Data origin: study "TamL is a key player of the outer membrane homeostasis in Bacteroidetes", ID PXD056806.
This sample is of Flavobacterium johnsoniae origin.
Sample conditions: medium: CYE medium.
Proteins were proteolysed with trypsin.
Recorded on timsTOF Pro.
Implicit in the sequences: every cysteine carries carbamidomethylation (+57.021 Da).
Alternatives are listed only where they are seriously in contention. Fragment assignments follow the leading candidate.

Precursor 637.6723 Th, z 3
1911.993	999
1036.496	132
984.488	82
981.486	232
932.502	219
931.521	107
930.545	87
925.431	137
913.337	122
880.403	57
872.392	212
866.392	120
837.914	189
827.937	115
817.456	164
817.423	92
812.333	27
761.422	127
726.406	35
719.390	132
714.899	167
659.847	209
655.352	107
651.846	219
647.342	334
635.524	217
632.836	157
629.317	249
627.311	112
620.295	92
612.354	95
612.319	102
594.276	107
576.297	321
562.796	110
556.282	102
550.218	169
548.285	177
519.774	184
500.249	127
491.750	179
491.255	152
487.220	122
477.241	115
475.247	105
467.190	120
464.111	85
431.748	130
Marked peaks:
- y5, 475.247
- y6, 576.297
- y7, 647.342
- y9, 817.456
- y14 2+, 714.899
- b8, 981.486
- b11 2+, 632.836
- y7-H2O, 629.317
- y16-NH3 2+, 827.937
- b12-NH3 2+, 659.847
Putative peptide: [Gln->pyro-Glu]-QKENKPCILGLATGSSPK
How sure: probable
Modified residues: cyclisation to pyroglutamate on the N-terminus
Mass error: +1.0 ppm
Matched intensity: 26%
Precursor neutral mass: 1909.995 Da
Order not fixed by the main ion series: Q1-N4, K5-I8, G10-L11, G14-K18